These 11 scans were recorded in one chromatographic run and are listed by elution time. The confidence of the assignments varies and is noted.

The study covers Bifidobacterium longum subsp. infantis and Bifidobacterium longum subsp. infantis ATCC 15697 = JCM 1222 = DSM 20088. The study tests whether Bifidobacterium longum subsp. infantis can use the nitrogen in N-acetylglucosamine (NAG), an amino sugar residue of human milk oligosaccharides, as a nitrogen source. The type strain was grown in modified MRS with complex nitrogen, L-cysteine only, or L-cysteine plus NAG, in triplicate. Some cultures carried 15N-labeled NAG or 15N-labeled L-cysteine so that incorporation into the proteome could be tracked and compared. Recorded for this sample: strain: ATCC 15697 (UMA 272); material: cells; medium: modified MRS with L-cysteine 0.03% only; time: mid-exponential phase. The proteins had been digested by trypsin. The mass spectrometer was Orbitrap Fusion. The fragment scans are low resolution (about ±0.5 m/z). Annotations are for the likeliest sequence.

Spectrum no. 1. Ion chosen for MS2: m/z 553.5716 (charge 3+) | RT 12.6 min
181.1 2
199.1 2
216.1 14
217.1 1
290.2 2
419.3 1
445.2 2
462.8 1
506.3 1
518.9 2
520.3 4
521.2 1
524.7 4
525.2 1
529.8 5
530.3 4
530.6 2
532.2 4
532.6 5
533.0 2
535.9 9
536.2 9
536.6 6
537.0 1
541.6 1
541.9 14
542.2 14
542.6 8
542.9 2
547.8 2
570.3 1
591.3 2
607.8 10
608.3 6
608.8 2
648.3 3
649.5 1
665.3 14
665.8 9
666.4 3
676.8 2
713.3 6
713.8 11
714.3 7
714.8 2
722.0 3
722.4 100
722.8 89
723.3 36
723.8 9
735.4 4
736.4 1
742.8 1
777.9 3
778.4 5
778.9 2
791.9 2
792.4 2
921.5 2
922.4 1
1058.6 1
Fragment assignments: 290.2 = y(2) | 520.3 = y(4) | 648.3 = y(6) | 735.4 = y(7) | 921.5 = y(9) | 529.8 = y(10)++ | 607.8 = y(12)++ | 665.3 = y(13)++ | 722.4 = y(14)++ | 216.1 = b(2) | 445.2 = b(4) | 713.3 = y(14)-H2O++ | 521.2 = y(4) iso1 | 649.5 = y(6) iso1 | 736.4 = y(7) iso1 | 922.4 = y(9) iso1
Sequence: SQNN[Deamidated]GVHGESGATEDR
Probability correct: 98%
Alternative assignments: nothing close
Modified residues: deamidation on N4 | Error: +0.1 ppm | Bonds covered: 9 of 15 | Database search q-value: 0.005 | Neutral mass: 1657.693 Da

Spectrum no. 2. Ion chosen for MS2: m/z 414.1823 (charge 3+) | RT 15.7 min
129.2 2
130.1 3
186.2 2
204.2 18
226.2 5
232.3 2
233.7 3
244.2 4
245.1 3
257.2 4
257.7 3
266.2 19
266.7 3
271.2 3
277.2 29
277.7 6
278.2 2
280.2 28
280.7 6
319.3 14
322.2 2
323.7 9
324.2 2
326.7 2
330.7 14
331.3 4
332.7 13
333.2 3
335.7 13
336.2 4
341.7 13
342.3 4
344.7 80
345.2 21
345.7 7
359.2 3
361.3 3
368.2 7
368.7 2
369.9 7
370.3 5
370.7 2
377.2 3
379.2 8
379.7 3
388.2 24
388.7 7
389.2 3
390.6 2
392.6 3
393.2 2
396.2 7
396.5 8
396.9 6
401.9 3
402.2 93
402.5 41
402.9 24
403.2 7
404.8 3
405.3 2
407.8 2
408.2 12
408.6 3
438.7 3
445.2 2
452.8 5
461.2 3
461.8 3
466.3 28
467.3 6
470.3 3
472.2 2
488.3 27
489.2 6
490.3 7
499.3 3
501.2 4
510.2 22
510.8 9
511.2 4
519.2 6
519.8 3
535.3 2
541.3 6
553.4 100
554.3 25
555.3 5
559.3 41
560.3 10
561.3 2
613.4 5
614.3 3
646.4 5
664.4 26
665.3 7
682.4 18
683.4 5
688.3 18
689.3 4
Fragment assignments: 204.2 = y(2) | 319.3 = y(3) | 466.3 = y(4) | 553.4 = y(5) | 277.2 = y(5)++ | 682.4 = y(6) | 341.7 = y(6)++ | 244.2 = b(2) | 359.2 = b(3) | 488.3 = b(4) | 559.3 = b(5) | 280.2 = b(5)++ | 688.3 = b(6) | 344.7 = b(6)++ | 388.2 = b(7)++ | 664.4 = y(6)-H2O | 332.7 = y(6)-H2O++ | 335.7 = b(6)-H2O++ | 510.2 = b(9)-H2O++ | 331.3 = a(3) | 408.2 = prec-H2O+++ | 467.3 = y(4) iso1 | 489.2 = b(4) iso1 | 554.3 = y(5) iso1 | 560.3 = b(5) iso1 | 683.4 = y(6) iso1 | 689.3 = b(6) iso1
Sequence: DKDEAESFN[Deamidated]GK
Probability correct: 99%
Alternative assignments: nothing close
Modified residues: deamidation on N9 | Error: -0.4 ppm | Bonds covered: 8 of 10 | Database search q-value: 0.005 | Neutral mass: 1239.525 Da

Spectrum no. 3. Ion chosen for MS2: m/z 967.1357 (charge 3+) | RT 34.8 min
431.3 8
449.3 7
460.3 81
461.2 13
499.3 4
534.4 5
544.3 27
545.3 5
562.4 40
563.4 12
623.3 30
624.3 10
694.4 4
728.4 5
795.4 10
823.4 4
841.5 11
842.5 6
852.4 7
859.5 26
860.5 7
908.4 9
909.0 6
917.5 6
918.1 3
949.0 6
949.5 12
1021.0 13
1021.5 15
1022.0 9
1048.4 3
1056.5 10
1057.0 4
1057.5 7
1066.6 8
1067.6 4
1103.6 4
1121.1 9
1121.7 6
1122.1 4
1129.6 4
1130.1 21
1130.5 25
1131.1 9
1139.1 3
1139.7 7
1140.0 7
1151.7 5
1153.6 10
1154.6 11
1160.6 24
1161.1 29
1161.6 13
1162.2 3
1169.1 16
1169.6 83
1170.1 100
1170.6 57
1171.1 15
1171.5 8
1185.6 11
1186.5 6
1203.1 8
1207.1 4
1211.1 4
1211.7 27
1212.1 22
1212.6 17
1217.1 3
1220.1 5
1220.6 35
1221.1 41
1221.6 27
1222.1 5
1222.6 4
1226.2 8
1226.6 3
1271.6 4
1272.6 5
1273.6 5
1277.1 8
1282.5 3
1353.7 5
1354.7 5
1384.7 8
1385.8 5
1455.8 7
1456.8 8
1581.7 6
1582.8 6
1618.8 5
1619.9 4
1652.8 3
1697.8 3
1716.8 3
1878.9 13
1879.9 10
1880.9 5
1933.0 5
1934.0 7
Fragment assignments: 460.3 = y(4) | 623.3 = y(5) | 694.4 = y(6) | 795.4 = y(7) | 852.4 = y(8) | 1066.6 = y(10) | 1153.6 = y(11) | 1021.0 = y(19)++ | 1056.5 = y(20)++ | 1121.1 = y(21)++ | 1169.6 = y(22)++ | 1226.2 = y(23)++ | 1277.1 = y(24)++ | 449.3 = b(4) | 562.4 = b(5) | 859.5 = b(8) | 1271.6 = b(12) | 1384.7 = b(13) | 1455.8 = b(14) | 728.4 = b(14)++ | 1618.8 = b(15) | 917.5 = b(17)++ | 1933.0 = b(18) | 1103.6 = b(21)++ | 1139.1 = b(22)++ | 1220.6 = b(23)++ | 949.5 = y(9)-H2O | 1160.6 = y(22)-H2O++ | 431.3 = b(4)-H2O | 544.3 = b(5)-H2O | 841.5 = b(8)-H2O | 1130.1 = b(22)-H2O++ | 1211.7 = b(23)-H2O++ | 908.4 = y(17)++ or b(17)-H2O++ | 461.2 = y(4) iso1 | 545.3 = b(5)-H2O iso1 | 563.4 = b(5) iso1 | 624.3 = y(5) iso1 | 842.5 = b(8)-H2O iso1 | 860.5 = b(8) iso1 | 1385.8 = b(13) iso1 | 1456.8 = b(14) iso1 | 1619.9 = b(15) iso1
Sequence: AYLTLPEAPEGEIAYQSVN[Deamidated]GTAYPESK
Probability correct: 98%
Alternative assignments: nothing close
Modified residues: deamidation on N19 | Error: +1.4 ppm | Bonds covered: 18 of 26 | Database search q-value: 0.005 | Neutral mass: 2898.385 Da

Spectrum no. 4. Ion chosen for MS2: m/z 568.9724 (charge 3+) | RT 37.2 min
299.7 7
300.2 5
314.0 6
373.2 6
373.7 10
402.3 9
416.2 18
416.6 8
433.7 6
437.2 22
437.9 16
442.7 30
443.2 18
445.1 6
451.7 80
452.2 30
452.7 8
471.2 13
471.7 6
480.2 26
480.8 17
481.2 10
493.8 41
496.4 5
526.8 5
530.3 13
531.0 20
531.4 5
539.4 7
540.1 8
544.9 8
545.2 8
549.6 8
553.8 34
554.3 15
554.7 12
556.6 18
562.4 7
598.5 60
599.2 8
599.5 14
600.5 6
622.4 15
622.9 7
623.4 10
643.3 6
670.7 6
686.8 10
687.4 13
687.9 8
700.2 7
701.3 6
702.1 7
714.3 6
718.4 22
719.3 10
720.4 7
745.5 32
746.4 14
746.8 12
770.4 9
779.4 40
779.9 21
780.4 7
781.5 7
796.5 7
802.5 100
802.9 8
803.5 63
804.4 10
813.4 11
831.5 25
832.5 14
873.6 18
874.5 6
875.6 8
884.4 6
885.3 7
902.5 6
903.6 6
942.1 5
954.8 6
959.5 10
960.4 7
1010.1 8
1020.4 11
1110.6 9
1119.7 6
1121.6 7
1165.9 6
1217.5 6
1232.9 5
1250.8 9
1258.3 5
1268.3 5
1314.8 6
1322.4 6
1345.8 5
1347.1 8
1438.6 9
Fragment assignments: 402.3 = y(4) | 598.5 = y(6) | 745.5 = y(7) | 802.5 = y(8) | 873.6 = y(9) | 437.2 = y(9)++ | 493.8 = y(10)++ | 622.4 = y(13)++ | 686.8 = y(14)++ | 718.4 = b(7) | 831.5 = b(8) | 416.2 = b(8)++ | 902.5 = b(9) | 451.7 = b(9)++ | 959.5 = b(10) | 480.2 = b(10)++ | 553.8 = b(11)++ | 779.4 = b(16)++ | 443.2 = b(4)-H2O | 530.3 = b(5)-H2O | 813.4 = b(8)-H2O | 884.4 = b(9)-H2O | 442.7 = b(9)-H2O++ | 544.9 = b(11)-H2O++ | 770.4 = b(16)-H2O++ | 719.3 = b(7) iso1 | 746.4 = y(7) iso1 | 832.5 = b(8) iso1 | 874.5 = y(9) iso1 | 960.4 = b(10) iso1
Sequence: EAMESGILAGFPVVGVK selected as M+1
Probability correct: 99%
Alternative assignments: nothing close
Modified residues: none | Bonds covered: 9 of 16 | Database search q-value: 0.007 | Neutral mass: 1703.895 Da (M+1 peak)

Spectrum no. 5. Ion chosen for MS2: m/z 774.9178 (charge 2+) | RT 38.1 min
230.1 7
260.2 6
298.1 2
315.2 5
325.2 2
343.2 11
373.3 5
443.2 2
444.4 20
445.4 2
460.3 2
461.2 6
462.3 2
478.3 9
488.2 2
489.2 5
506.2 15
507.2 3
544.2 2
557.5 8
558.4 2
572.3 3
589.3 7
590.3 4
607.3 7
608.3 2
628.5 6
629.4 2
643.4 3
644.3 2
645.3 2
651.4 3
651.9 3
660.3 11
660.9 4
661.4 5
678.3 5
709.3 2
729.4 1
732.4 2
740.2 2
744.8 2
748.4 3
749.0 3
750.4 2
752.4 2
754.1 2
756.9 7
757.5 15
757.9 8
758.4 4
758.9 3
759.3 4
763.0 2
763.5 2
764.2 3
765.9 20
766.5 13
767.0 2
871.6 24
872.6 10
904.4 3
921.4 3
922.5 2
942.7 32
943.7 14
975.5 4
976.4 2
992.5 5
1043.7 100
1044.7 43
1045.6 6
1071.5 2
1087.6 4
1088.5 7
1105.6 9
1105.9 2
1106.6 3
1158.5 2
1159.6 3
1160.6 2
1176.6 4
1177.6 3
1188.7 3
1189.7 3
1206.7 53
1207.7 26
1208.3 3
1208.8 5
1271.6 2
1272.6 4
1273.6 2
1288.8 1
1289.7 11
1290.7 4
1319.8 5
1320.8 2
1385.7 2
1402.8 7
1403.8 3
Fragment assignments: 260.2 = y(2) | 373.3 = y(3) | 444.4 = y(4) | 557.5 = y(5) | 628.5 = y(6) | 757.5 = y(7) | 871.6 = y(8) | 942.7 = y(9) | 1043.7 = y(10) | 1206.7 = y(11) | 1319.8 = y(12) | 230.1 = b(2) | 343.2 = b(3) | 506.2 = b(4) | 607.3 = b(5) | 678.3 = b(6) | 921.4 = b(8) | 992.5 = b(9) | 1105.6 = b(10) | 1176.6 = b(11) | 1289.7 = b(12) | 1402.8 = b(13) | 1188.7 = y(11)-H2O | 325.2 = b(3)-H2O | 488.2 = b(4)-H2O | 489.2 = b(4)-NH3 | 589.3 = b(5)-H2O | 660.3 = b(6)-H2O | 904.4 = b(8)-NH3 | 975.5 = b(9)-NH3 | 1087.6 = b(10)-H2O | 1088.5 = b(10)-NH3 | 1159.6 = b(11)-NH3 | 1271.6 = b(12)-H2O | 1272.6 = b(12)-NH3 | 1385.7 = b(13)-NH3 | 315.2 = a(3) | 478.3 = a(4) | 765.9 = prec-H2O++ | 445.4 = y(4) iso1 | 507.2 = b(4) iso1 | 558.4 = y(5) iso1 | 608.3 = b(5) iso1 | 629.4 = y(6) iso1 | 872.6 = y(8) iso1 | 922.5 = b(8) iso1 | 943.7 = y(9) iso1 | 976.4 = b(9)-NH3 iso1 | 1044.7 = y(10) iso1 | 1160.6 = b(11)-NH3 iso1 | 1177.6 = b(11) iso1 | 1207.7 = y(11) iso1 | 1273.6 = b(12)-NH3 iso1 | 1290.7 = b(12) iso1 | 1320.8 = y(12) iso1 | 1403.8 = b(13) iso1
Sequence: NN[Deamidated]LYTANEAIALLK
Probability correct: 80%
Alternative assignments: N[Deamidated]NLYTANEAIALLK (20%)
The doubt is over which residue is modified.
Neutral mass: 1547.821 Da

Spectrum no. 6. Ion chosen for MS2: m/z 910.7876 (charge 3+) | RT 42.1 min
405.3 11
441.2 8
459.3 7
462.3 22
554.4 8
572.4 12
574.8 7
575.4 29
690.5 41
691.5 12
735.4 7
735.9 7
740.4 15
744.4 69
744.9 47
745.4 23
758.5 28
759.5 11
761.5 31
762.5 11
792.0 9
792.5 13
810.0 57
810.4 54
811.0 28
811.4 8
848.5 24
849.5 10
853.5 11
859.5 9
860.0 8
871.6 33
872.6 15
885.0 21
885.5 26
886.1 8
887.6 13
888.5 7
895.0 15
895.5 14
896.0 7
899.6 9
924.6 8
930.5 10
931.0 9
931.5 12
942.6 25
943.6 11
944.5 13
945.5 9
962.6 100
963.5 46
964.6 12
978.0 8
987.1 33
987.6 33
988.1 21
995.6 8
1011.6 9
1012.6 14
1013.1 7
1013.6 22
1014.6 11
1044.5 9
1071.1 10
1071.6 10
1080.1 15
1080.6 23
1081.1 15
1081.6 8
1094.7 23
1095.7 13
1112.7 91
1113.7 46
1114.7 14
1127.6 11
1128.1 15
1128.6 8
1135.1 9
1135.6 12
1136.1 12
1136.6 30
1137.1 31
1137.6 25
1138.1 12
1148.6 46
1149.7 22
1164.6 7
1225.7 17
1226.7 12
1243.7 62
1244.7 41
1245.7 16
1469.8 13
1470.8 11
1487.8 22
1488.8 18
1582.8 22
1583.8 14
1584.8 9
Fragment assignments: 405.3 = y(4) | 462.3 = y(5) | 575.4 = y(6) | 690.5 = y(7) | 761.5 = y(8) | 848.5 = y(9) | 962.6 = y(11) | 1148.6 = y(12) | 574.8 = y(12)++ | 1487.8 = y(15) | 744.4 = y(15)++ | 810.0 = y(16)++ | 859.5 = y(17)++ | 895.0 = y(18)++ | 930.5 = y(19)++ | 987.1 = y(20)++ | 1080.1 = y(22)++ | 1136.6 = y(23)++ | 459.3 = b(6) | 572.4 = b(7) | 758.5 = b(9) | 871.6 = b(10) | 942.6 = b(11) | 1013.6 = b(12) | 1112.7 = b(13) | 1243.7 = b(14) | 1469.8 = b(16) | 1582.8 = b(17) | 792.0 = b(17)++ | 885.0 = b(18)++ | 1135.1 = b(24)++ | 944.5 = y(11)-H2O | 554.4 = b(7)-H2O | 740.4 = b(9)-H2O | 853.5 = b(10)-H2O | 924.6 = b(11)-H2O | 995.6 = b(12)-H2O | 1094.7 = b(13)-H2O | 1225.7 = b(14)-H2O | 691.5 = y(7) iso1 | 759.5 = b(9) iso1 | 762.5 = y(8) iso1 | 849.5 = y(9) iso1 | 872.6 = b(10) iso1 | 943.6 = b(11) iso1 | 963.5 = y(11) iso1 | 1014.6 = b(12) iso1 | 1113.7 = b(13) iso1 | 1149.7 = y(12) iso1 | 1226.7 = b(14)-H2O iso1 | 1244.7 = b(14) iso1 | 1470.8 = b(16) iso1 | 1488.8 = y(15) iso1 | 1583.8 = b(17) iso1
Sequence: GASGSVLN[Deamidated]AIAAVMPELWGGSADLGGSNK
Probability correct: 95%
Alternative assignments: nothing close
Modified residues: deamidation on N8 | Error: +2.9 ppm | Bonds covered: 17 of 28 | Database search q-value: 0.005 | Neutral mass: 2729.341 Da

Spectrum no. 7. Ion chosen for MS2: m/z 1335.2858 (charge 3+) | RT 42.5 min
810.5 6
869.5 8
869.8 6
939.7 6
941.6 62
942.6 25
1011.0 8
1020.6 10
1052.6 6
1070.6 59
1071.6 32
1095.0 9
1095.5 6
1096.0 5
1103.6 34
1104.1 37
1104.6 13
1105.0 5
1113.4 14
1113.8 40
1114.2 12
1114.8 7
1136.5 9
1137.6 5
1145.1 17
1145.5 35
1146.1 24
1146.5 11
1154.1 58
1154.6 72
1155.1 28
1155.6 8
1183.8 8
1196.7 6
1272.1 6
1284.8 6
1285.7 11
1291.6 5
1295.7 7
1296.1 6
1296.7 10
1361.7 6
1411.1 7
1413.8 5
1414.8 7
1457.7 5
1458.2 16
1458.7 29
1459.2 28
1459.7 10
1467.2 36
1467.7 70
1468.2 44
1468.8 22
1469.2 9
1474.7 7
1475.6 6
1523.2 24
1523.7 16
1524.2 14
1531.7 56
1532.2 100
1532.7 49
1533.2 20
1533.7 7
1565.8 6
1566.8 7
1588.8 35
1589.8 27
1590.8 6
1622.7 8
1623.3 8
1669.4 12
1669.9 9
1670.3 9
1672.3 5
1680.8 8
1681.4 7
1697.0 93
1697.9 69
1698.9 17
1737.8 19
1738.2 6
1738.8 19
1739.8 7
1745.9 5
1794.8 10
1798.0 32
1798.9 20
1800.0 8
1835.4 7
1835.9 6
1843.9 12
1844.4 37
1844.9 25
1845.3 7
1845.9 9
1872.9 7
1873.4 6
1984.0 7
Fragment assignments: 941.6 = y(9) | 1070.6 = y(10) | 1183.8 = y(11) | 1284.8 = y(12) | 1413.8 = y(13) | 1697.0 = y(16) | 1798.0 = y(17) | 1984.0 = y(18) | 1622.7 = y(29)++ | 1745.9 = y(31)++ | 1361.7 = b(12) | 1588.8 = b(14) | 1737.8 = b(15) | 869.5 = b(15)++ | 1011.0 = b(18)++ | 1104.1 = b(19)++ | 1154.6 = b(20)++ | 1296.1 = b(23)++ | 1411.1 = b(25)++ | 1467.7 = b(26)++ | 1532.2 = b(27)++ | 1680.8 = b(30)++ | 1738.2 = b(31)++ | 1794.8 = b(32)++ | 1844.4 = b(33)++ | 1872.9 = b(34)++ | 1095.0 = b(19)-H2O++ | 1145.5 = b(20)-H2O++ | 1458.7 = b(26)-H2O++ | 1523.2 = b(27)-H2O++ | 1835.4 = b(33)-H2O++ | 942.6 = y(9) iso1 | 1071.6 = y(10) iso1 | 1589.8 = b(14) iso1 | 1697.9 = y(16) iso1 | 1798.9 = y(17) iso1
Sequence: VQASQFVYEHGDQVC[+45.9877]PAN[+0.9840]WTPGEETIEPSLDLVGQL
Probability correct: 40%
Alternative assignments: VQASQFVYEHGDQ[+0.9840]VC[+45.9877]PANWTPGEETIEPSLDLVGQL (20%); VQASQ[+0.9840]FVYEHGDQVC[+45.9877]PANWTPGEETIEPSLDLVGQL (5%); VQ[+0.9840]ASQFVYEHGDQVC[+45.9877]PANWTPGEETIEPSLDLVGQL (5%)
The doubt is over which residue is modified.
Neutral mass: 4002.836 Da

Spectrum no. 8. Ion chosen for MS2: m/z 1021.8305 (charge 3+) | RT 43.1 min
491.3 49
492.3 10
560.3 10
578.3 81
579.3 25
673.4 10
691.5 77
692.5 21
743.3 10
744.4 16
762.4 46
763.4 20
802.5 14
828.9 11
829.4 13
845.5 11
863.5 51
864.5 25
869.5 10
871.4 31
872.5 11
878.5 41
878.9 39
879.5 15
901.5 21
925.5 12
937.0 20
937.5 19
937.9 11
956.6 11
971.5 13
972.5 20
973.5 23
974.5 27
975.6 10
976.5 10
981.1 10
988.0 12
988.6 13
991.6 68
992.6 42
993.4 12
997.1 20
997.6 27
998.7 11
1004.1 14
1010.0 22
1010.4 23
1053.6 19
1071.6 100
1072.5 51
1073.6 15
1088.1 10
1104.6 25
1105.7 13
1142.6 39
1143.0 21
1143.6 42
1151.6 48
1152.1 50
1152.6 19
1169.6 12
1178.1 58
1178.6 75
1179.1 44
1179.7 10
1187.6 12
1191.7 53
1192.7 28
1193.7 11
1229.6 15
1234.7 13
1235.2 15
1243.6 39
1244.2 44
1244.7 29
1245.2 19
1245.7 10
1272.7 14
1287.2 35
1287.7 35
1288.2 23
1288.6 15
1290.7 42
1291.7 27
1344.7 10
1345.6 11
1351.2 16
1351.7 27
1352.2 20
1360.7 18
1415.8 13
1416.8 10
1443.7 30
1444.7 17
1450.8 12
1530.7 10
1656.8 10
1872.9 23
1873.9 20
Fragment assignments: 491.3 = y(5) | 578.3 = y(6) | 691.5 = y(7) | 762.4 = y(8) | 863.5 = y(9) | 991.6 = y(10) | 1104.6 = y(11) | 1191.7 = y(12) | 1290.7 = y(13) | 997.1 = y(21)++ | 743.3 = b(7) | 871.4 = b(8) | 972.5 = b(9) | 1071.6 = b(10) | 1142.6 = b(11) | 1229.6 = b(12) | 1344.7 = b(13) | 1443.7 = b(14) | 1530.7 = b(15) | 1872.9 = b(19) | 937.0 = b(19)++ | 1151.6 = b(23)++ | 1243.6 = b(25)++ | 1287.2 = b(26)++ | 673.4 = y(7)-H2O | 845.5 = y(9)-H2O | 973.5 = y(10)-H2O | 974.5 = y(10)-NH3 | 1272.7 = y(13)-H2O | 1053.6 = b(10)-H2O | 1656.8 = b(17)-H2O | 828.9 = b(17)-H2O++ | 878.5 = b(18)-H2O++ | 971.5 = b(20)-H2O++ | 1178.1 = b(24)-H2O++ | 1234.7 = b(25)-H2O++ | 492.3 = y(5) iso1 | 579.3 = y(6) iso1 | 692.5 = y(7) iso1 | 763.4 = y(8) iso1 | 864.5 = y(9) iso1 | 872.5 = b(8) iso1 | 975.6 = y(10)-NH3 iso1 | 992.6 = y(10) iso1 | 1072.5 = b(10) iso1 | 1105.7 = y(11) iso1 | 1192.7 = y(12) iso1 | 1291.7 = y(13) iso1 | 1444.7 = b(14) iso1 | 1873.9 = b(19) iso1
Sequence: SGEAPDWQTVASDVSGSVVSIQTALSN[Deamidated]GTAK
Probability correct: 90%
Alternative assignments: nothing close
Modified residues: deamidation on N27 | Error: +0.5 ppm | Bonds covered: 18 of 30 | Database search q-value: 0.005 | Neutral mass: 3062.470 Da

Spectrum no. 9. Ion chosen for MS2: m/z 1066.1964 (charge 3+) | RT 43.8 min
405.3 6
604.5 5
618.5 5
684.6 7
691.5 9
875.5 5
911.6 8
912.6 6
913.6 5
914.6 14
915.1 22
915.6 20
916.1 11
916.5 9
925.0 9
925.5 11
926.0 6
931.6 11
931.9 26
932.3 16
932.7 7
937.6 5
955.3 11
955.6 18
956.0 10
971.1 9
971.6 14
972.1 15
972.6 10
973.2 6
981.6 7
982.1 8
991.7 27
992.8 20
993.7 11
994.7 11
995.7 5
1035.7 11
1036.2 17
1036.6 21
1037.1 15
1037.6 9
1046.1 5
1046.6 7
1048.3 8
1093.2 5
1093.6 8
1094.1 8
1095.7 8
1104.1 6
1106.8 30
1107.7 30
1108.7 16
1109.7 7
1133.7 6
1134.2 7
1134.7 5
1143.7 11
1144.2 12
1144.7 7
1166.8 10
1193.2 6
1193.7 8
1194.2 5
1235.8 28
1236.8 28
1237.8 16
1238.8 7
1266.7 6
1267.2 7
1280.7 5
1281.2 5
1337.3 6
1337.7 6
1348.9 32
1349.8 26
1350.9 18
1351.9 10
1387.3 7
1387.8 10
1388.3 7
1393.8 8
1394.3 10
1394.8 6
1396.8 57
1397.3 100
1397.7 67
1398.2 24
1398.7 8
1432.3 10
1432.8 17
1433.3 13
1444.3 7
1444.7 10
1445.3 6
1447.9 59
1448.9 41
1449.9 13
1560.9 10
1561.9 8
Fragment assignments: 618.5 = y(6) | 991.7 = y(9) | 1106.8 = y(10) | 1235.8 = y(11) | 1348.9 = y(12) | 1447.9 = y(13) | 932.3 = y(17)++ | 1036.2 = y(19)++ | 1093.2 = y(20)++ | 1193.2 = y(22)++ | 1266.7 = y(23)++ | 1396.8 = y(25)++ | 1432.3 = y(26)++ | 405.3 = b(4) | 911.6 = b(8) | 875.5 = b(16)++ | 925.0 = b(17)++ | 981.6 = b(18)++ | 1046.1 = b(19)++ | 1387.8 = y(25)-H2O++ | 994.7 = b(9)-H2O | 1281.2 = b(23)-H2O++ | 1337.7 = b(24)-H2O++ | 1394.3 = b(25)-H2O++ | 992.8 = y(9) iso1 | 995.7 = b(9)-H2O iso1 | 1349.8 = y(12) iso1 | 1448.9 = y(13) iso1
Sequence: GYIAPYFVTNADDQTAVLEDPYILLTSGK + a sodium ion in place of a proton (+21.982 Da) (site open)
Probability correct: 90%
Alternative assignments: nothing close
Neutral mass: 3195.567 Da

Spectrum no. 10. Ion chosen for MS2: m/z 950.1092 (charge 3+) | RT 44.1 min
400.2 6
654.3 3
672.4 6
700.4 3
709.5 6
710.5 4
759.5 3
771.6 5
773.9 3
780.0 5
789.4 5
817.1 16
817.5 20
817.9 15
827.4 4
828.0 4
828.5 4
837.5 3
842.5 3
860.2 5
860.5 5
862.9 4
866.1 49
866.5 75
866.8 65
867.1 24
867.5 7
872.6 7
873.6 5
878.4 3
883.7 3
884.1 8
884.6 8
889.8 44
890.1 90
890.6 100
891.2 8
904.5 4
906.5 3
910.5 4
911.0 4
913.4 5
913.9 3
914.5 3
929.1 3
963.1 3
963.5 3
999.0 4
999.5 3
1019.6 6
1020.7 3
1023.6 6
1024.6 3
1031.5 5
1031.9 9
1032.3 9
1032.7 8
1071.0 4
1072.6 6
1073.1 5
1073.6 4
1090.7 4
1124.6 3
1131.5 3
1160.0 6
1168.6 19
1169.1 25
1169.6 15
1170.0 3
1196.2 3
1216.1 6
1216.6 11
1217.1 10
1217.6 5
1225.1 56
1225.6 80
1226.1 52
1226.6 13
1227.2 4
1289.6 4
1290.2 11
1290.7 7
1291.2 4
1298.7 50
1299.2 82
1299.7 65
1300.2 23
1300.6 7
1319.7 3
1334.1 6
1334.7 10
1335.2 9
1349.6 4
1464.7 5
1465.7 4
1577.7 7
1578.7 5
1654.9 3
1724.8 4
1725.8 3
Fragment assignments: 400.2 = y(3) | 709.5 = y(6) | 837.5 = y(7) | 1023.6 = y(9) | 1124.6 = y(10) | 672.4 = b(6) | 1131.5 = b(10) | 1349.6 = b(12) | 1464.7 = b(13) | 1577.7 = b(14) | 789.4 = b(14)++ | 1724.8 = b(15) | 862.9 = b(15)++ | 913.4 = b(16)++ | 1168.6 = b(21)++ | 1225.1 = b(22)++ | 1298.7 = b(23)++ | 1334.1 = b(24)++ | 654.3 = b(6)-H2O | 710.5 = y(6) iso1 | 1024.6 = y(9) iso1 | 1465.7 = b(13) iso1 | 1578.7 = b(14) iso1 | 1725.8 = b(15) iso1
Sequence: ENDEALSNEEFADIFTADKPVLFAY
Probability correct: 90%
Alternative assignments: nothing close
Modified residues: none | Error: -2.4 ppm | Bonds covered: 13 of 24 | Neutral mass: 2847.306 Da

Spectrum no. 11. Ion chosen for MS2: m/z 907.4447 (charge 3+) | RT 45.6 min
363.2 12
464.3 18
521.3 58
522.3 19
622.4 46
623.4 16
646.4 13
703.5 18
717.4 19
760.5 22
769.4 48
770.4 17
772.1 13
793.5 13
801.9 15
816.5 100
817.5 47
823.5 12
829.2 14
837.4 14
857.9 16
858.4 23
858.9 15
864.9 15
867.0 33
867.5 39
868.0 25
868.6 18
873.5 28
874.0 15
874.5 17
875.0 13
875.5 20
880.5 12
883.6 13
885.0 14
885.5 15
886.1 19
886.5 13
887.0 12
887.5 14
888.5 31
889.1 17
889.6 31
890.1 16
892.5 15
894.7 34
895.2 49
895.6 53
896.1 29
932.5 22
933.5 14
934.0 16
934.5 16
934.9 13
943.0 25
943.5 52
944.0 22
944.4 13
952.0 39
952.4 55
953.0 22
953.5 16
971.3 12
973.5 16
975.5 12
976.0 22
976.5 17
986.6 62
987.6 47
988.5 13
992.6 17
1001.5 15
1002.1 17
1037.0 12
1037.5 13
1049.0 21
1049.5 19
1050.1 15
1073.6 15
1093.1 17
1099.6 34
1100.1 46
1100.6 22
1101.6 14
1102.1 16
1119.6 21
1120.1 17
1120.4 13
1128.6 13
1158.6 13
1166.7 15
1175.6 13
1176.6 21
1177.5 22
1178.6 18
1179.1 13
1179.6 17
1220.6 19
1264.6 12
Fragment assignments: 363.2 = y(3) | 464.3 = y(4) | 521.3 = y(5) | 622.4 = y(6) | 769.4 = y(7) | 932.5 = y(8) | 1176.6 = y(10) | 867.5 = y(15)++ | 952.4 = y(17)++ | 1002.1 = y(18)++ | 1037.5 = y(19)++ | 1102.1 = y(20)++ | 1175.6 = y(21)++ | 646.4 = b(6) | 717.4 = b(7) | 816.5 = b(8) | 873.5 = b(9) | 986.6 = b(10) | 1073.6 = b(11) | 894.7 = b(17)++ | 976.0 = b(18)++ | 1049.5 = b(19)++ | 1100.1 = b(20)++ | 1128.6 = b(21)++ | 1179.1 = b(22)++ | 1158.6 = y(10)-H2O | 522.3 = y(5) iso1 | 623.4 = y(6) iso1 | 770.4 = y(7) iso1 | 817.5 = b(8) iso1 | 933.5 = y(8) iso1 | 987.6 = b(10) iso1
Sequence: GAQLFEAVGLSQ[Deamidated]EVIDEYFTGTTSR selected as M+1
Probability correct: 55%
Alternative assignments: GAQLFEAVGLSQEVIDEYFTGTTSR selected as M+2 (30%)
Either deamidation, or the instrument picked a heavier isotope.
Neutral mass: 2719.312 Da (M+1 peak)